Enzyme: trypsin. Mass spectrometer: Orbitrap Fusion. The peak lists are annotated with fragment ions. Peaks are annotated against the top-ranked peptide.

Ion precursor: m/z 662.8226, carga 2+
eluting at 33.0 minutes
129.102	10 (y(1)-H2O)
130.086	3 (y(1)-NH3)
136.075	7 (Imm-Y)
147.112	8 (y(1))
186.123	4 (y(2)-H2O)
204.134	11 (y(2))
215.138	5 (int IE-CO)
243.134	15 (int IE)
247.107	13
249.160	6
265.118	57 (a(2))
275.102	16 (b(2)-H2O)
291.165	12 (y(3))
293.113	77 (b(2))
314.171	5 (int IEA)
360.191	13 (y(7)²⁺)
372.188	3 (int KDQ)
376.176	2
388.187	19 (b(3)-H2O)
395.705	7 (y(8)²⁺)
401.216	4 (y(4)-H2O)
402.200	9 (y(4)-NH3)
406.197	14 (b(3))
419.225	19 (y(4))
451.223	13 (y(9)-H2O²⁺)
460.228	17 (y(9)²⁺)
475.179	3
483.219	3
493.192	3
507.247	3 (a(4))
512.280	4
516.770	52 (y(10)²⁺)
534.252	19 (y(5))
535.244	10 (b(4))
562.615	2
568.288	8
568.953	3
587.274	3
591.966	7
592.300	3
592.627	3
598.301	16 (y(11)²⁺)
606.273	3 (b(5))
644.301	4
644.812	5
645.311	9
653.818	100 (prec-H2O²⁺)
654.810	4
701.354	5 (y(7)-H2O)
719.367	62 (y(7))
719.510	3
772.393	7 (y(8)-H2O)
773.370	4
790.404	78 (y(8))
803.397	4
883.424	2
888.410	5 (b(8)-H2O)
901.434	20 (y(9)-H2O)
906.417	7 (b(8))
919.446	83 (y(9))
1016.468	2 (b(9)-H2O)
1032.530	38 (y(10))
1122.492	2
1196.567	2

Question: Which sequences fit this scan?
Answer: EYIEAGKDQSGK
Probability: 99%
Other possibilities: none

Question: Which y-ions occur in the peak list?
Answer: y1, y2, y3, y4, y5, y7, y8, y9, y10 and y11.

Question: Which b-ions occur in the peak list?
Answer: b2, b3, b4, b5 and b8.

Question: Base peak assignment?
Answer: m/z 653.818: prec-H2O²⁺, the whole peptide after loss of water.